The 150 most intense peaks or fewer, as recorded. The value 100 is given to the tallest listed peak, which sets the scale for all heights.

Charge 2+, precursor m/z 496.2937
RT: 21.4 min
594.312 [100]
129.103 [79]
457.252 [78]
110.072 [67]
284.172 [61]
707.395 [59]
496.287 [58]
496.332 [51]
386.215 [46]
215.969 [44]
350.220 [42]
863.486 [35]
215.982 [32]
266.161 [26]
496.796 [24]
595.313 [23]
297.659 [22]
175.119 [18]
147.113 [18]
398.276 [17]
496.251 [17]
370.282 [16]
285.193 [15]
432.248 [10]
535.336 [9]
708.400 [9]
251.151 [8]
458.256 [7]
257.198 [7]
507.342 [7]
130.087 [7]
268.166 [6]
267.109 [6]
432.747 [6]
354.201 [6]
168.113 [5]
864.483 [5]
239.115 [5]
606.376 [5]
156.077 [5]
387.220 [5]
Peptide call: KGVLHAGPGR
Posterior probability: 0.99
Modified residues: none
Elemental formula: C43H74N16O11
Precursor error: +0.6 ppm
Share of listed intensity explained: 59%
From protein: DENN domain-containing protein 11 (DENND11, A4D1U4)
Protein positions: 196-205
Labelled peaks: y1 +R 175.119, y4 +GPG 386.215, y5 +A 457.252, y6 +H 594.312, y6++ 297.659, y7 +L 707.395, y7++ 354.201, y9 +GV 863.486, y9++ 432.248, b3 +KGV 285.193, b4 +L 398.276, b5 +H 535.336, b6 +A 606.376, b2-H2O 168.113, b3-NH3 268.166, a3 257.198, a4 370.282, a5 507.342, int. LH 251.151, int. VLH 350.220, imm(H) 110.072, y4 isotope 387.220, y9++ isotope 432.747, y5 isotope 458.256, y6 isotope 595.313, y7 isotope 708.400, y9 isotope 864.483

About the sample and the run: Antibody cross-linked to CNBr-activated Sepharose 4B, pull-down from membrane or nuclear extracts; target band excised from Coomassie-stained SDS-PAGE, in-gel digested; LC-MS/MS on Q Exactive or LTQ Orbitrap Velos. The sample: material: SDS-PAGE gel band of immunoprecipitate; treatment: immunoprecipitation with monoclonal antibody; extract: antibody pull-down, in-gel digest. Protease for the digest: trypsin. Peptides were fragmented with HCD.